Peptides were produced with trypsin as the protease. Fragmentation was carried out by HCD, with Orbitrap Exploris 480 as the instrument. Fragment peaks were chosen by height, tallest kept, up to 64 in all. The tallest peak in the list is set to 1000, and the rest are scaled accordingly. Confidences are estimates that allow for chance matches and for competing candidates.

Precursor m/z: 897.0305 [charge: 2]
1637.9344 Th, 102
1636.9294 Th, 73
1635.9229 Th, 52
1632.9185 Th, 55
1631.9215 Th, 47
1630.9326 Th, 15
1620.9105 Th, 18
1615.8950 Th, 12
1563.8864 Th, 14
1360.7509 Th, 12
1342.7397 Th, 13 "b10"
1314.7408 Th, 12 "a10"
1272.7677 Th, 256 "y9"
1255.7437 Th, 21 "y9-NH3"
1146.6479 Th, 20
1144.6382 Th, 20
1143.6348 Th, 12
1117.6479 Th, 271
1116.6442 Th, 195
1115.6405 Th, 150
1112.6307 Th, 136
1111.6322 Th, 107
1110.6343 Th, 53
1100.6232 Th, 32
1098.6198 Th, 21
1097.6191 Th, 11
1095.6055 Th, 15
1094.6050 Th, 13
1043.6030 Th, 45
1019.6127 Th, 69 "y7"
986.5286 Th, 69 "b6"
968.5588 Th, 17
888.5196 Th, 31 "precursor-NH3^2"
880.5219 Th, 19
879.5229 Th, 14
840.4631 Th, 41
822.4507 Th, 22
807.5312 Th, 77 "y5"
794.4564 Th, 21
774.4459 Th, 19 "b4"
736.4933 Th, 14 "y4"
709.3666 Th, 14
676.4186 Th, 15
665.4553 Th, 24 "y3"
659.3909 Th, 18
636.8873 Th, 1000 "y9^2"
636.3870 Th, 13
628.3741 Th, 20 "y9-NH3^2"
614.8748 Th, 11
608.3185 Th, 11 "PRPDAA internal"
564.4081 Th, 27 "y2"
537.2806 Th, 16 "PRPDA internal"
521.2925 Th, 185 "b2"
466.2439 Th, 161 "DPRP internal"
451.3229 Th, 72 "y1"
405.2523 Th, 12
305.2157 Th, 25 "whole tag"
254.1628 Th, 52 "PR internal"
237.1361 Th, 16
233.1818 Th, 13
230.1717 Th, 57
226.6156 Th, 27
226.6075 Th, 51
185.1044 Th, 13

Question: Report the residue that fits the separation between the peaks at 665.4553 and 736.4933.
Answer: The gap is 71.0380, which matches alanine (A), residue mass 71.0371.

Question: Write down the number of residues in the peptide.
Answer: 11 residues.

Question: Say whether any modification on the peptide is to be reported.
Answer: Yes, record a TMTpro tag on the N-terminus and a TMTpro tag on K11.

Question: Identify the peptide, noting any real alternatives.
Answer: (tmtpro)-TDPRPDAATIK(tmtpro) - 0.99

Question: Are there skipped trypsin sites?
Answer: None were missed.

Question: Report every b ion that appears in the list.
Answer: b2, b4, b6 and b10.

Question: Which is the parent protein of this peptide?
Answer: Tripeptidyl-peptidase 2 (Tpp2, Q64514), residues 1113 to 1123.